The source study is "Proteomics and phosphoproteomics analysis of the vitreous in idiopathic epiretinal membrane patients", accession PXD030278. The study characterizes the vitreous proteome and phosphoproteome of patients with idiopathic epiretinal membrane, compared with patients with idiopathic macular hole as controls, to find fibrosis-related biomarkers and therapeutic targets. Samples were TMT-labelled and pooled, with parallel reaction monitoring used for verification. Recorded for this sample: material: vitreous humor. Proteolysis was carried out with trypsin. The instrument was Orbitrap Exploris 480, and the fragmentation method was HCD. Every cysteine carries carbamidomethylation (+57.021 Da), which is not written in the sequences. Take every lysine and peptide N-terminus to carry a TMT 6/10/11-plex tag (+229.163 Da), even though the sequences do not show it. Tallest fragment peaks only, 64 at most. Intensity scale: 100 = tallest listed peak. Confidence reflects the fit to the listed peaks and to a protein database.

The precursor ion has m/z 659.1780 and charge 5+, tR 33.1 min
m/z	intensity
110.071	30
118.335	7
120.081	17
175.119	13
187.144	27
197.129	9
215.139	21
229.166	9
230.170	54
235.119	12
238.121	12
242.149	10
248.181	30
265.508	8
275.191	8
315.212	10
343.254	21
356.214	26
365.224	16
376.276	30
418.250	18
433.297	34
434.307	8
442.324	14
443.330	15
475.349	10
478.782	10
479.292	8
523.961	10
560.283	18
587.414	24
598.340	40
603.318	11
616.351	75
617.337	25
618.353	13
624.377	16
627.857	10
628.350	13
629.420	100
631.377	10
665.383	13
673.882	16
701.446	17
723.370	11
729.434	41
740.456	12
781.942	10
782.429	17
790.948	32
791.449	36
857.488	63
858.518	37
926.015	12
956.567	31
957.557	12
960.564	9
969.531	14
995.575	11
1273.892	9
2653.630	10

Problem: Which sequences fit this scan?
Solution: TSPTLQVITLASGNVPHHTIHTQPVGK
ID confidence: 99%

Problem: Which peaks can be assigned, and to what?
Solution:
- 110.071: Imm-H
- 187.144: internal-TL-CO
- 197.129: internal-VP
- 215.139: internal-TL
- 230.170: whole tag
- 235.119: internal-PH
- 242.149: internal-LQ
- 315.212: y4++
- 376.276: y1
- 418.250: b2
- 433.297: y2
- 598.340: b4-H2O
- 616.351: b4
- 629.420: y4
- 665.383: y10-NH3++
- 723.370: internal-PHHTIH
- 729.434: b5
- 740.456: y5-NH3
- 781.942: y12-H2O++
- 782.429: y12-NH3++
- 790.948: y12++
- 791.449: y12++ isotope
- 857.488: b6
- 858.518: y6
- 926.015: y15++
- 956.567: b7
- 969.531: y16++
- 995.575: y7

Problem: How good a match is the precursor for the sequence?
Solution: The m/z calculates to 659.1774, so the error is +0.9 ppm.